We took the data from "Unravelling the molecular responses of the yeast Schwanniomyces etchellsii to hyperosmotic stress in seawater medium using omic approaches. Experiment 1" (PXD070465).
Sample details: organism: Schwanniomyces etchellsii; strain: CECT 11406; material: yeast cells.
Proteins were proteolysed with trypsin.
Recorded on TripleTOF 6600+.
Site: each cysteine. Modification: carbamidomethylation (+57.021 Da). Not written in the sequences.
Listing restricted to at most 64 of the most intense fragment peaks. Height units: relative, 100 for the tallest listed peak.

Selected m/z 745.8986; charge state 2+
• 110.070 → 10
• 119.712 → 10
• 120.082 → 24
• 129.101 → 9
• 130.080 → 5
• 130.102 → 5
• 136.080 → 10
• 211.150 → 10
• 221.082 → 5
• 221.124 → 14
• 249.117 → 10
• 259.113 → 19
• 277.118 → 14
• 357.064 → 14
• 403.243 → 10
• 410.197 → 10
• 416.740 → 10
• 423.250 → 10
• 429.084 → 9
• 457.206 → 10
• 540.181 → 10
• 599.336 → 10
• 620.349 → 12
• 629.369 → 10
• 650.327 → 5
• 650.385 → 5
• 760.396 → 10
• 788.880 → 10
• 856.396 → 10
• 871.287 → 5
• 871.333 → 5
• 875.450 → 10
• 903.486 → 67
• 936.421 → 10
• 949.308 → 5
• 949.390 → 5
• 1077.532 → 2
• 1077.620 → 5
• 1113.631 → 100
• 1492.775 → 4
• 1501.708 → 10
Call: (+42.01)-SFTPIPEAIQAFK (90%)
Elemental formula: C71H107N15O20
Calculated mass: 1489.7817 Da
Error: +0.6 ppm
Cleavages seen: 3 of 12
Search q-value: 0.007
Precursor neutral mass: 1489.783 Da
Fragment ions: 120.08 -> imm. F, 129.10 -> y1-H2O, 277.12 -> b2, 457.21 -> b4-H2O, 599.34 -> y11-NH3 2+, 903.49 -> y8, 1113.63 -> y10